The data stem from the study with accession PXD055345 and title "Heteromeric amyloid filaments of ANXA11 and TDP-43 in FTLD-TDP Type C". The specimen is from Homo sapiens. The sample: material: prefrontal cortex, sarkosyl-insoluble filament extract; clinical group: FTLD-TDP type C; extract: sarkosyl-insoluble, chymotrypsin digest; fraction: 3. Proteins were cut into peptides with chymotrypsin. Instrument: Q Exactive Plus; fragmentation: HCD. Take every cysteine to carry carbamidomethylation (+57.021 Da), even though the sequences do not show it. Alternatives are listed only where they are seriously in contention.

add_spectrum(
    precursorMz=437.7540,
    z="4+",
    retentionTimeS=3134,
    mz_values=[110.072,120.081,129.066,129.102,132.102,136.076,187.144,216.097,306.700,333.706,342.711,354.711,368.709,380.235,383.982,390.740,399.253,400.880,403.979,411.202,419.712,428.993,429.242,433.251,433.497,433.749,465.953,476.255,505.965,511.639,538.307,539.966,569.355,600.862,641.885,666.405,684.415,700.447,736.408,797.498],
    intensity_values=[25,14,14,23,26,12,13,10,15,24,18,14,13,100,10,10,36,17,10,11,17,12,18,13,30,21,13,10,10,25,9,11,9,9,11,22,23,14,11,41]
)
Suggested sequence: TNHIRDTLPGLRNKL, 99%
PTMs: none; Precursor mass error: +0.9 ppm; Backbone bonds with an ion: 7 of 14; From protein: Dynamin-1 (DNM1, Q05193); Position in protein: 286-300; Taxon: Homo sapiens; Residues the ladder does not order: T1-N2, R5-T7, G10-K14
Interpreted peaks: y1 (132.102), y6 (700.447), y7 (797.498), y7^2 (399.253), y11^2 (641.885), y12^3 (465.953), y13^3 (511.639), y13^4 (383.982), b2 (216.097), b7^2 (419.712), b8^2 (476.255), y7-NH3^2 (390.740), b7-NH3^2 (411.202), precursor-H2O^4 (433.251), precursor-NH3^4 (433.497), int(PGLRN) (538.307), int(PGLRNK) (666.405), imm(H) (110.072), precursor-NH3^4 isotope (433.749)